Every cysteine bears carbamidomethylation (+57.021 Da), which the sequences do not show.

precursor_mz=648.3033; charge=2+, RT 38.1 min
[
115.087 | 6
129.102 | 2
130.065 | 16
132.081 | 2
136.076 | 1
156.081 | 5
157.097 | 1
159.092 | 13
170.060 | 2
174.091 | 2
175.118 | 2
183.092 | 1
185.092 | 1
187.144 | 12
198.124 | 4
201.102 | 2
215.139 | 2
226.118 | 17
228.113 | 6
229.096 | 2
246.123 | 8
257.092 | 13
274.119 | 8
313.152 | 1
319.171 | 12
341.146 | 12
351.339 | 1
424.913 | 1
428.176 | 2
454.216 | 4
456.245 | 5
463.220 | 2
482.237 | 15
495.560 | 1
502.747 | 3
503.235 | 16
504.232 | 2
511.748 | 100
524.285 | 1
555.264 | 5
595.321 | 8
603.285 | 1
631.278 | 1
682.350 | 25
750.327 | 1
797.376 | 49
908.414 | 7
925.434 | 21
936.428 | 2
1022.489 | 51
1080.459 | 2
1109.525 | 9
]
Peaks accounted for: imm Y at 136.076; SP-CO internal at 157.097; imm W at 159.092; y1 at 175.118; SP internal at 185.092; PQ-CO internal at 198.124; PQ internal at 226.118; a2 at 246.123; b2 at 274.119; SPQ internal at 313.152; y3 at 319.171; PQD internal at 341.146; SPQD internal at 428.176; y8-H2O^2+ at 454.216; y8^2+ at 463.220; y4 at 482.237; y9-H2O^2+ at 502.747; y9-NH3^2+ at 503.235; y9^2+ at 511.748; y10^2+ at 555.264; y5 at 595.321; y6 at 682.350; y7 at 797.376; y8-NH3 at 908.414; y8 at 925.434; y9 at 1022.489; y10 at 1109.525
Ranked matches:
  WSPQDSLYGSR [0.99]
PTMs: none | Chemical formula: C57H82N16O19 | Calculated mass: 1294.5942 Da | Error: -1.7 ppm | Protein: Glutaminyl-peptide cyclotransferase (QPCT, Q16769) | Position in protein: 207-217 | Organism: Homo sapiens

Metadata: The sample was prepared from Homo sapiens. Fragment ions were generated by HCD.